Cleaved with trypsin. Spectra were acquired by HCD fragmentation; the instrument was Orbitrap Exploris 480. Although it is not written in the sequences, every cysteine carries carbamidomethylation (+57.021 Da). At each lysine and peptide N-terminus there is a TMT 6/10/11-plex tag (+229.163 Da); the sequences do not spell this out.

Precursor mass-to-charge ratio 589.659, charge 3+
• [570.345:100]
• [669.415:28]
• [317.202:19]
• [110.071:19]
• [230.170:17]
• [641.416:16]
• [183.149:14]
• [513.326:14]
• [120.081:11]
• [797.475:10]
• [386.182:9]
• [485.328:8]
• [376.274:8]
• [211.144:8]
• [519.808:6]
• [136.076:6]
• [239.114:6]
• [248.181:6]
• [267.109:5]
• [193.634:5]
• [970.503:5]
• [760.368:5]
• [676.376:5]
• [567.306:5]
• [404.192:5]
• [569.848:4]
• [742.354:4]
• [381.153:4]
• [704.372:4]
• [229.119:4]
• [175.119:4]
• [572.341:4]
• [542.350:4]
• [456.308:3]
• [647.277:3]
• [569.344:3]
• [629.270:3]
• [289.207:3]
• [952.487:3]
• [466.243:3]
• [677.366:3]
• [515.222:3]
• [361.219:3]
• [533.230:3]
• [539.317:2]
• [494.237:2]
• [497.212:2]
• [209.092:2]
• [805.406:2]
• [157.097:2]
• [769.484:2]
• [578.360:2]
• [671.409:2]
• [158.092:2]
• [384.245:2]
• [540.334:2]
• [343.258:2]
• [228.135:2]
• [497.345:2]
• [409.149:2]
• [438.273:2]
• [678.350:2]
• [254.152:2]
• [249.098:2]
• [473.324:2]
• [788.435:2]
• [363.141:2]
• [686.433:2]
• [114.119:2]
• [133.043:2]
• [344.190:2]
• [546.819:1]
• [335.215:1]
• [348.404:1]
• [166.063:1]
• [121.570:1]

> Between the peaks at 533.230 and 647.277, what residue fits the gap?
Difference 114.047, in line with asparagine (N) (residue mass 114.043).

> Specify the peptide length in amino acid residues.
A total of 14 residues.

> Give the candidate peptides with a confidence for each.
SPVGVQPILNEHTF - 0.99

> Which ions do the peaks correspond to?
m/z 570.35: b_4
m/z 669.42: b_5
m/z 317.20: b_1
m/z 110.07: H immonium
m/z 230.17: tag ion
m/z 641.42: a_5
m/z 183.15: int PI-CO
m/z 513.33: b_3
m/z 120.08: F immonium
m/z 797.48: b_6
m/z 386.18: y_3-H2O
m/z 485.33: a_3
m/z 211.14: int PI
m/z 239.11: int HT
m/z 267.11: int EH
m/z 970.50: y_8
m/z 760.37: y_6
m/z 404.19: y_3
m/z 742.35: y_6-H2O
m/z 381.15: int NEH
m/z 704.37: int PILNEH
m/z 542.35: a_4
m/z 647.28: y_5
m/z 629.27: y_5-H2O
m/z 289.21: a_1
m/z 952.49: y_8-H2O
m/z 677.37: y_12++
m/z 515.22: y_4-H2O
m/z 533.23: y_4
m/z 494.24: int LNEH
m/z 157.10: int VG
m/z 769.48: a_6
m/z 228.14: int VQ
m/z 438.27: int VQPI
m/z 254.15: int PVG
m/z 249.10: int EH-H2O
m/z 363.14: int NEH-H2O

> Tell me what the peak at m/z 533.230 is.
m/z: 533.230 | Ion: y_4 | Description: the last 4 residues (EHTF), charge 1+

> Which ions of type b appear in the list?
b1, b3, b4, b5 and b6.